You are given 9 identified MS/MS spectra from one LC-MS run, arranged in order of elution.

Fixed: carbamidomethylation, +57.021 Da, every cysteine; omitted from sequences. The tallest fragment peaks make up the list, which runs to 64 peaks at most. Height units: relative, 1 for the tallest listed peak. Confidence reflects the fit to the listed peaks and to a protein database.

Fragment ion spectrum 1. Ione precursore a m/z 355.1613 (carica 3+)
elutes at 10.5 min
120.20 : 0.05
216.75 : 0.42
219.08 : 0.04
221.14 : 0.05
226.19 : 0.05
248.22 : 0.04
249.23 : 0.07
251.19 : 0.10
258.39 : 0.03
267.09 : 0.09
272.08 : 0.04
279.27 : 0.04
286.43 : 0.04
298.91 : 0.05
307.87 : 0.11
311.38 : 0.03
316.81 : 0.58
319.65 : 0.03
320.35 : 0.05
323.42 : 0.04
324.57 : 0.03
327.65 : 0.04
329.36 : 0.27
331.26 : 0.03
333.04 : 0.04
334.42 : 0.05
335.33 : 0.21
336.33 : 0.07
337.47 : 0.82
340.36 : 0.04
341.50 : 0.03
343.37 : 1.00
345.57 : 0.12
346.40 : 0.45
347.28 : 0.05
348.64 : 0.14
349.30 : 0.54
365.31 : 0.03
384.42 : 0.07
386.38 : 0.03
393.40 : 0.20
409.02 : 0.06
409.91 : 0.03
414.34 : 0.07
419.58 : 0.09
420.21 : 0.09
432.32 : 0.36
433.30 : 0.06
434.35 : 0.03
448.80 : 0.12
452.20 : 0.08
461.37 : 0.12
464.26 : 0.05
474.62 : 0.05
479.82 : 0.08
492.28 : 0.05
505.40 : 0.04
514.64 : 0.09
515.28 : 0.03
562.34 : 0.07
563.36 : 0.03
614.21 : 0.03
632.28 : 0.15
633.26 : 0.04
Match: DYHTDPSTK [95%]
PTMs: none
Molecular formula: C45H66N12O18
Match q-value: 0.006
Annotated peaks: y2 at 248.22, y3 at 335.33, y4 at 432.32, y4++ at 216.75, y7++ at 393.40, b2 at 279.27, b5 at 632.28, b5++ at 316.81, b5-H2O++ at 307.87, a2 at 251.19, prec-H2O+++ at 349.30, y4 13C at 433.30, b5 13C at 633.26

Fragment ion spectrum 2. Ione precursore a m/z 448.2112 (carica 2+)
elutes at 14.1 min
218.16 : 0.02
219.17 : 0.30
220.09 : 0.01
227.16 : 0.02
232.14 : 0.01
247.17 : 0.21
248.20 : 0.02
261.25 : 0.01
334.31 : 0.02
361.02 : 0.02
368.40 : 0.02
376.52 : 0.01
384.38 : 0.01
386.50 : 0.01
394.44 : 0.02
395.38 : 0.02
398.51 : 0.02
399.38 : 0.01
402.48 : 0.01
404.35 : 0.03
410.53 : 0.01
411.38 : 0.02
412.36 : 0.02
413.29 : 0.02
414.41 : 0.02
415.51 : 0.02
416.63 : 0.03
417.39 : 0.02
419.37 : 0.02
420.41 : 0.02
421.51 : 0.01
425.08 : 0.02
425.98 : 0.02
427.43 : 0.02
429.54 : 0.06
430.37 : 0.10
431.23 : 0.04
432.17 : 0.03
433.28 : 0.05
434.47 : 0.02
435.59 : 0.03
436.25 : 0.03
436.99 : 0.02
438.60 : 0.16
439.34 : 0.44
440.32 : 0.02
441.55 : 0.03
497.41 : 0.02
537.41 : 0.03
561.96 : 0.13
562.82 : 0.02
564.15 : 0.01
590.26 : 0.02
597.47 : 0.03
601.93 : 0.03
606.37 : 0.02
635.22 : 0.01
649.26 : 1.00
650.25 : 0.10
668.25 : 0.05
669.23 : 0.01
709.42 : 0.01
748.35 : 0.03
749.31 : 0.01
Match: FVSEGDGGK [99%]
PTMs: none
Molecular formula: C38H58N10O15
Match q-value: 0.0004
Annotated peaks: y5 at 433.28, y7 at 649.26, y8 at 748.35, b2 at 247.17, b3 at 334.31, a2 at 219.17, prec-H2O++ at 439.34, y5 13C at 434.47, y7 13C at 650.25

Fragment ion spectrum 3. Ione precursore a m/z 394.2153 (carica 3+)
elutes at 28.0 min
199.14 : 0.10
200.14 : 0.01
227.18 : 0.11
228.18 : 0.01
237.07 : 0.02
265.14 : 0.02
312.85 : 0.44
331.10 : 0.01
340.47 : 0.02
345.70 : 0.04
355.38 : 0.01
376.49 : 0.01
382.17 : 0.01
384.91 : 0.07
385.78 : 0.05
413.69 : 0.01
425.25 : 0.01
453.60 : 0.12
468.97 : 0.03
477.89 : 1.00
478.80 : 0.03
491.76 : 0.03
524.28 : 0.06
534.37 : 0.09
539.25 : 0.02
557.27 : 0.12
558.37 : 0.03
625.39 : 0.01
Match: ILGASDPHSGVK [90%]
PTMs: none
Molecular formula: C51H85N15O17
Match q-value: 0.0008
Annotated peaks: y6++ at 312.85, y10++ at 477.89, y11++ at 534.37, b2 at 227.18, b6 at 557.27, a2 at 199.14, b6 13C at 558.37

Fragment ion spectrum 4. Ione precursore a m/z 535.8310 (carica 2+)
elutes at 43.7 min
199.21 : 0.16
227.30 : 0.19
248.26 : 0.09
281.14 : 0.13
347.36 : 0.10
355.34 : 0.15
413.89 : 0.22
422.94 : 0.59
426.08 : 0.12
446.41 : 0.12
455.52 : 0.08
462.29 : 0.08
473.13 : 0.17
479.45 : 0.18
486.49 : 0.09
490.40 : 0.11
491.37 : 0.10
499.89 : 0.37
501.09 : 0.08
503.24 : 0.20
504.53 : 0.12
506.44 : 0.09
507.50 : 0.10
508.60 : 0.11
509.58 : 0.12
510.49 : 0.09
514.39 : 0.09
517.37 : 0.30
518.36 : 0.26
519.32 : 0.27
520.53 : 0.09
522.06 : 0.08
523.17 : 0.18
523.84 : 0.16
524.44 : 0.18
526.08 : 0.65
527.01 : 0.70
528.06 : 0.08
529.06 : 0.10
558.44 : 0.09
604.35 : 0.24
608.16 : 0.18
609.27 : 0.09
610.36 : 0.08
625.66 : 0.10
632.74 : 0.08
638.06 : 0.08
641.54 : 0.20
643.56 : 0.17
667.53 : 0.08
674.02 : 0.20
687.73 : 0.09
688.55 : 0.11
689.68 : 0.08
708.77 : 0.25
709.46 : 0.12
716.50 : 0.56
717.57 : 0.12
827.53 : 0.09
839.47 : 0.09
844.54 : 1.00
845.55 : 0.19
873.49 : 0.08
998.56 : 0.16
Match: ILQGNVVVTK [99%]
PTMs: none
Molecular formula: C48H87N13O14
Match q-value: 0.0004
Annotated peaks: y2 at 248.26, y3 at 347.36, y4 at 446.41, y7 at 716.50, y8 at 844.54, y8++ at 422.94, y9++ at 479.45, b2 at 227.30, b3 at 355.34, b5 at 526.08, y8-NH3 at 827.53, a2 at 199.21, prec-H2O++ at 527.01, y7 13C at 717.57, y8 13C at 845.55

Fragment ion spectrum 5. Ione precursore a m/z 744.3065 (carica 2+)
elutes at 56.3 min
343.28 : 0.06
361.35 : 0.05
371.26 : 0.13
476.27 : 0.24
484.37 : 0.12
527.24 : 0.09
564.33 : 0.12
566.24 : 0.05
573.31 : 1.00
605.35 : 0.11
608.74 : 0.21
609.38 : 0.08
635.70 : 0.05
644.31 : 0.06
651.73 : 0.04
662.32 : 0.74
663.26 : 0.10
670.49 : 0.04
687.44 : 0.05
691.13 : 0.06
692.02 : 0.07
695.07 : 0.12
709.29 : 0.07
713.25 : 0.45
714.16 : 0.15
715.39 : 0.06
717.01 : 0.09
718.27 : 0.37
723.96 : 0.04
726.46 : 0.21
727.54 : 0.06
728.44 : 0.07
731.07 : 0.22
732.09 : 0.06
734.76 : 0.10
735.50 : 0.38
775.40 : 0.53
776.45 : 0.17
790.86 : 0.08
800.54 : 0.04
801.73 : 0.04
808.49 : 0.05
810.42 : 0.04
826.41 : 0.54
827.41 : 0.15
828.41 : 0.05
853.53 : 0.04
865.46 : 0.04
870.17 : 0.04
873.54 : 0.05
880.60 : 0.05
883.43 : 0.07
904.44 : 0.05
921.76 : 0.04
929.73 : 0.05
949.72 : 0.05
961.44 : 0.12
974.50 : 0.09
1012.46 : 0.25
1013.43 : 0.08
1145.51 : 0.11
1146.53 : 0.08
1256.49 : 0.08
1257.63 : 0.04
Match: [-17.0265]-QCAPSGEIGEDEGR [99%]
PTMs: cyclisation to pyroglutamate on the N-terminus
Molecular formula: C58H90N18O26S
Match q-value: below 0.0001
Annotated peaks: y3 at 361.35, y4 at 476.27, y5 at 605.35, y6 at 662.32, y7 at 775.40, y8 at 904.44, y9 at 961.44, y11 at 1145.51, y11++ at 573.31, y12++ at 608.74, b5 at 527.24, b7 at 713.25, b8 at 826.41, b9 at 883.43, b10 at 1012.46, b12 at 1256.49, y6-H2O at 644.31, y11-H2O++ at 564.33, b6-H2O at 566.24, b8-H2O at 808.49, b9-H2O at 865.46, prec-H2O++ at 735.50, y6 13C at 663.26, b7 13C at 714.16, y7 13C at 776.45, b8 13C at 827.41, b10 13C at 1013.43, y11 13C at 1146.53, b12 13C at 1257.63

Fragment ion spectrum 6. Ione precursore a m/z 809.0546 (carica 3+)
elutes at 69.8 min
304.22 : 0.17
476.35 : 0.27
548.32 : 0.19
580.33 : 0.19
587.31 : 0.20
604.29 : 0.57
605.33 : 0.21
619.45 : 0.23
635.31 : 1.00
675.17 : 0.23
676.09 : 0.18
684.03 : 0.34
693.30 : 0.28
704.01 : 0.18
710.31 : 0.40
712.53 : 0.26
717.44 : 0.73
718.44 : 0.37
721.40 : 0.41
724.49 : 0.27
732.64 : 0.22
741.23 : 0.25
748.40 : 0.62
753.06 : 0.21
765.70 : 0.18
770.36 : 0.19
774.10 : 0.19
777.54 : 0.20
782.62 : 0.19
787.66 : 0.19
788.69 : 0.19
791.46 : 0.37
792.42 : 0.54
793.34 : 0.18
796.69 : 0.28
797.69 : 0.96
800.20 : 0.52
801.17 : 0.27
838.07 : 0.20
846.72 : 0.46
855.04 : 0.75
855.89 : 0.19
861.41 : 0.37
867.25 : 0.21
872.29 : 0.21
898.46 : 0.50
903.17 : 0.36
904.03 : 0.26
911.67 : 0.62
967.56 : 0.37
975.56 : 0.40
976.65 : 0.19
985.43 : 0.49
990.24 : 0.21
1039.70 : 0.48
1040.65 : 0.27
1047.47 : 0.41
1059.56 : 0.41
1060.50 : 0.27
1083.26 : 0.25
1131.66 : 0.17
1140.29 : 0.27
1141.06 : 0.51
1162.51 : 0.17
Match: SHQNILNNMNAEGGEVIQQSNK [99%]
PTMs: none
Molecular formula: C98H161N33O37S
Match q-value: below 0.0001
Protein: Dystrophin (A0A8W8JFQ6)
Position in protein: 2242-2263
Annotated peaks: y4 at 476.35, y5 at 604.29, y6 at 717.44, y10 at 1059.56, y14++ at 753.06, y16++ at 867.25, b5 at 580.33, b6 at 693.30, b11++ at 619.45, b12++ at 684.03, b13++ at 712.53, b14++ at 741.23, b16++ at 855.04, b17++ at 911.67, b18++ at 975.56, b19++ at 1039.70, b20++ at 1083.26, b21++ at 1140.29, y5-NH3 at 587.31, y5 13C at 605.33, y6 13C at 718.44, y10 13C at 1060.50

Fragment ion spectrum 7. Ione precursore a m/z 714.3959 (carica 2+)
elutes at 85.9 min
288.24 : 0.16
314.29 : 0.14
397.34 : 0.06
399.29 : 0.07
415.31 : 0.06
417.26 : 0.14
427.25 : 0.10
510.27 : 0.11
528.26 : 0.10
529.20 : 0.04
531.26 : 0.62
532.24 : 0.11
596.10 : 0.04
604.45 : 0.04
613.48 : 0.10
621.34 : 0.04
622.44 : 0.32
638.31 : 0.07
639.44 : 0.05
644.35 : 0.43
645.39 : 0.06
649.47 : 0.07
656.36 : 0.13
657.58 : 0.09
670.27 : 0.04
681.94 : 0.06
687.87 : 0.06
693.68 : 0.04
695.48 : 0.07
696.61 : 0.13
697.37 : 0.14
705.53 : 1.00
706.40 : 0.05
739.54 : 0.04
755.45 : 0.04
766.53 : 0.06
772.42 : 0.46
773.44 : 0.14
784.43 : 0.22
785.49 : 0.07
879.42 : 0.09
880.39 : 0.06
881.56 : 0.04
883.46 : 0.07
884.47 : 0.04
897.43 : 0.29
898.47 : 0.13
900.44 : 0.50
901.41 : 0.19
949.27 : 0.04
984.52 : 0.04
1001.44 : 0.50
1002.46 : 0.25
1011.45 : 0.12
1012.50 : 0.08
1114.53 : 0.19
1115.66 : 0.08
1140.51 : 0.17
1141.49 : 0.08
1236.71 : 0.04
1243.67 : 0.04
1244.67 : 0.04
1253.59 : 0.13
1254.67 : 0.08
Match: IAELTQQINELR [99%]
PTMs: none
Molecular formula: C61H106N18O21
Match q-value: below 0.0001
Annotated peaks: y2 at 288.24, y3 at 417.26, y4 at 531.26, y5 at 644.35, y6 at 772.42, y7 at 900.44, y8 at 1001.44, y9 at 1114.53, y10 at 1243.67, y10++ at 622.44, b4 at 427.25, b5 at 528.26, b6 at 656.36, b7 at 784.43, b8 at 897.43, b9 at 1011.45, b10 at 1140.51, b11 at 1253.59, y6-NH3 at 755.45, y7-NH3 at 883.46, y8-NH3 at 984.52, y10-H2O++ at 613.48, b5-H2O at 510.27, b6-H2O at 638.31, b7-H2O at 766.53, b8-H2O at 879.42, b11-NH3 at 1236.71, prec-H2O++ at 705.53, b5 13C at 529.20, y4 13C at 532.24, y5 13C at 645.39, y6 13C at 773.44, b7 13C at 785.49, y7-NH3 13C at 884.47, b8 13C at 898.47, y7 13C at 901.41, y8 13C at 1002.46, b9 13C at 1012.50, y9 13C at 1115.66, b10 13C at 1141.49, y10 13C at 1244.67, b11 13C at 1254.67

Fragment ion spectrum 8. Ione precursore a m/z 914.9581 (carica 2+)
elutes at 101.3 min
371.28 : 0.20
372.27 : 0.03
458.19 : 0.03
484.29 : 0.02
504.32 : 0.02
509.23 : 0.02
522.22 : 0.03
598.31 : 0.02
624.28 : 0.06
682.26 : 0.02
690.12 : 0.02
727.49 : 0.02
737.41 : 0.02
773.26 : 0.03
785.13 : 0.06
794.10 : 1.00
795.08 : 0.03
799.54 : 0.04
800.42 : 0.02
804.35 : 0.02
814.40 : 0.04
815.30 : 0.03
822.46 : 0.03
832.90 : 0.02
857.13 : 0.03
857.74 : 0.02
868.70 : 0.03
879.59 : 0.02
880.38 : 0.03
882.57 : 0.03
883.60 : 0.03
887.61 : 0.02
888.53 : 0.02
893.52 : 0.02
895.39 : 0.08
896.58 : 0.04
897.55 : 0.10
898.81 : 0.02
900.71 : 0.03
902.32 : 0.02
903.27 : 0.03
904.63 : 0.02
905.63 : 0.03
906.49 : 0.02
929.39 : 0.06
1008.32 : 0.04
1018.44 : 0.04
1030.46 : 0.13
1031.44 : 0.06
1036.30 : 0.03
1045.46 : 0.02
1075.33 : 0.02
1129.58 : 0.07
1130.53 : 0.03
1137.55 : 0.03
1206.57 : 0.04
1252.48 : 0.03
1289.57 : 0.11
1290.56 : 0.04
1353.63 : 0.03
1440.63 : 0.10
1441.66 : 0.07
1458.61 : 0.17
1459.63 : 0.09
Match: ELPSLCVTDSENIPVR [99%]
PTMs: only the fixed ones
Molecular formula: C77H129N21O28S
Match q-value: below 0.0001
Annotated peaks: y3 at 371.28, y4 at 484.29, y5 at 598.31, y6 at 727.49, y7 at 814.40, y8 at 929.39, y9 at 1030.46, y10 at 1129.58, y11 at 1289.57, y14++ at 794.10, b13 at 1458.61, b5-H2O at 522.22, b6-H2O at 682.26, b13-H2O at 1440.63, y3 13C at 372.27, y7 13C at 815.30, y9 13C at 1031.44, y10 13C at 1130.53, y11 13C at 1290.56, b13 13C at 1459.63

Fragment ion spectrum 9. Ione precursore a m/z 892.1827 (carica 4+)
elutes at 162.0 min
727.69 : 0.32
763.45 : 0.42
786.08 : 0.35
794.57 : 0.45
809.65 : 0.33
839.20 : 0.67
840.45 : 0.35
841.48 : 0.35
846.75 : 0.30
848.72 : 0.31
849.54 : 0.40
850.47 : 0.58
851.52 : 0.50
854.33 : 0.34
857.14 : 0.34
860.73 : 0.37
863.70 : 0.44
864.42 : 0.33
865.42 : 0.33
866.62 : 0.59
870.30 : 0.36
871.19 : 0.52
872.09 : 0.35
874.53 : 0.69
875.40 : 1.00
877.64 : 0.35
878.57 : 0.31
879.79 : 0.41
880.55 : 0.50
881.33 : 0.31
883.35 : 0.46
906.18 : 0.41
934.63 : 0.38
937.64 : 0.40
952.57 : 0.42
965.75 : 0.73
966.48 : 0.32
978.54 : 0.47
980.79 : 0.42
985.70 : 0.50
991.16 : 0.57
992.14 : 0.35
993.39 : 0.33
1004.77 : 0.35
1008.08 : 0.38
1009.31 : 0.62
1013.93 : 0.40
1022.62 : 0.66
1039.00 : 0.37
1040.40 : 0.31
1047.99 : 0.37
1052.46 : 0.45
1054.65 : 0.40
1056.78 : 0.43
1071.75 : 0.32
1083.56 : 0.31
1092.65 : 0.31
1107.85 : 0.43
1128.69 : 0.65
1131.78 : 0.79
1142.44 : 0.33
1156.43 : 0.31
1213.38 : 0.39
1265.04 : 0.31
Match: LLGCHFIGSVAGELINEAVLAMEYGASCEDIAR [90%]
PTMs: only the fixed ones
Molecular formula: C154H245N41O50S3
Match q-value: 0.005
Annotated peaks: y6 at 763.45, y7 at 850.47, y9 at 978.54, y19++ at 1056.78, b17++ at 906.18, b19++ at 991.16, b23++ at 1213.38, b7 or b16++ at 841.48

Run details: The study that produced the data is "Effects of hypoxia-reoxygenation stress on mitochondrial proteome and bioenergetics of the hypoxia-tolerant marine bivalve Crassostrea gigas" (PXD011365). Derived from Magallana gigas. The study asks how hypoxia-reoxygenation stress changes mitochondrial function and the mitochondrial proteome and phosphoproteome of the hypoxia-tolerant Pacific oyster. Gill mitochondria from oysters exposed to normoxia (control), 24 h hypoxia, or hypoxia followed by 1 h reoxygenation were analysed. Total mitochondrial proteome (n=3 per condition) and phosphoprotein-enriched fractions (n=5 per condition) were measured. Experimental condition: material: gill mitochondria; extract: phosphoprotein-enriched mitochondrial proteins. Enzyme: trypsin. The peptide ions were fragmented by CID. Low-resolution MS/MS; allow 0.5 m/z on fragment masses.